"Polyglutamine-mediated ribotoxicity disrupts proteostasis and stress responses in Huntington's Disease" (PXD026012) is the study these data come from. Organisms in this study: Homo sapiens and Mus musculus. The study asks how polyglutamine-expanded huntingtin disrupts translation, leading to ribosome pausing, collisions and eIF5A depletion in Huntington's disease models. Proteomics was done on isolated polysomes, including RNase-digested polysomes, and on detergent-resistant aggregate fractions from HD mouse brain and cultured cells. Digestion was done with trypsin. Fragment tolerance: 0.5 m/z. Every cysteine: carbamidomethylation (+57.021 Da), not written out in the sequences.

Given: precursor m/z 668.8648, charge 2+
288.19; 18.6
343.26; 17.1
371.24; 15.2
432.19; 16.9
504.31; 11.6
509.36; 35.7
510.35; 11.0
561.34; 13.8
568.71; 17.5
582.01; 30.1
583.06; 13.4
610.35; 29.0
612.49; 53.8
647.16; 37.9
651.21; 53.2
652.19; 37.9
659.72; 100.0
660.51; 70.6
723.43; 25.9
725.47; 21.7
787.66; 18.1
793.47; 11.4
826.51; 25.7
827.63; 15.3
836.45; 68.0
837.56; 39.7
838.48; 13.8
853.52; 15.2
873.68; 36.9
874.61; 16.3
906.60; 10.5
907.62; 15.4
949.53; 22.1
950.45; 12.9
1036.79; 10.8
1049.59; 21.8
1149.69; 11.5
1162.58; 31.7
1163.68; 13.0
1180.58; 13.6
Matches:
1) (pyro)-QQEDKLQPVLR (0.99)
Chemical formula: C58H97N17O19; Precursor mass error: +0.3 ppm; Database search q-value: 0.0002; Measured neutral mass: 1335.715 Da
Assignments:
ion	m/z
y(2)	288.19
b(10)^2	582.01
y(5)	612.49
precursor-H2O^2	659.72
y(6) or b(6)	725.47
y(7) or b(7)	853.52
b(9)	1049.59
b(10)	1162.58
b(10) isotope	1163.68